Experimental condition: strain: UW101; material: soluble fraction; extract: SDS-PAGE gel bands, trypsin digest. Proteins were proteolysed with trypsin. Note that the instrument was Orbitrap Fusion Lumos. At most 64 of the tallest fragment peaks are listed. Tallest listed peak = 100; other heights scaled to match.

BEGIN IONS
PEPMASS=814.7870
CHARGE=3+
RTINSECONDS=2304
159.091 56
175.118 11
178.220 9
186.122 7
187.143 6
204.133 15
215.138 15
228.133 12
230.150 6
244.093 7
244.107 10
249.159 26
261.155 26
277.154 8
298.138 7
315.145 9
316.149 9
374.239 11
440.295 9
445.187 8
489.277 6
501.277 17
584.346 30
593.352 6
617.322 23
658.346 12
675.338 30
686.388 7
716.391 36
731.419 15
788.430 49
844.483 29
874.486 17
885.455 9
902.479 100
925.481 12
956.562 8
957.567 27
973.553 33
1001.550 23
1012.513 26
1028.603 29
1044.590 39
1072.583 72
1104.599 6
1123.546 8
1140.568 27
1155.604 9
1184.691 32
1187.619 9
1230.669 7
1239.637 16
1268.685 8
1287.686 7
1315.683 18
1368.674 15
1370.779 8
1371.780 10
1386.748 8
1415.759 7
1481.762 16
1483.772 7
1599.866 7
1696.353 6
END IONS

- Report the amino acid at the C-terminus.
  Lysine, K.

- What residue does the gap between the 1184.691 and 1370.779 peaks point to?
  The spacing of 186.088 matches tryptophan (W), whose residue mass is 186.079.

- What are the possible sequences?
  RVAISGFGNVAWGVALKVNELGGK
P(correct): 99%
Could also be: nothing close

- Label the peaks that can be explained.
  m/z 159.091: W immonium
m/z 186.122: y2-H2O
m/z 204.133: y2
m/z 228.133: internal GVA
m/z 244.093: internal NE
m/z 244.107: internal WG
m/z 261.155: y3
m/z 315.145: internal AWG
m/z 374.239: y4
m/z 440.295: b4
m/z 501.277: b10(2+)
m/z 584.346: b6
m/z 617.322: y6
m/z 658.346: b13(2+)
m/z 716.391: y7
m/z 731.419: b7
m/z 788.430: b8
m/z 844.483: y8
m/z 874.486: a9
m/z 885.455: b9-NH3
m/z 902.479: b9
m/z 957.567: y9
m/z 973.553: a10
m/z 1001.550: b10
m/z 1028.603: y10
m/z 1044.590: a11
m/z 1072.583: b11
m/z 1184.691: y12
m/z 1287.686: a13
m/z 1315.683: b13
m/z 1370.779: y13
m/z 1371.780: y13 13C

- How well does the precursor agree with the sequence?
  The theoretical value, m/z 814.7920, yields a relative error of -6.2 ppm.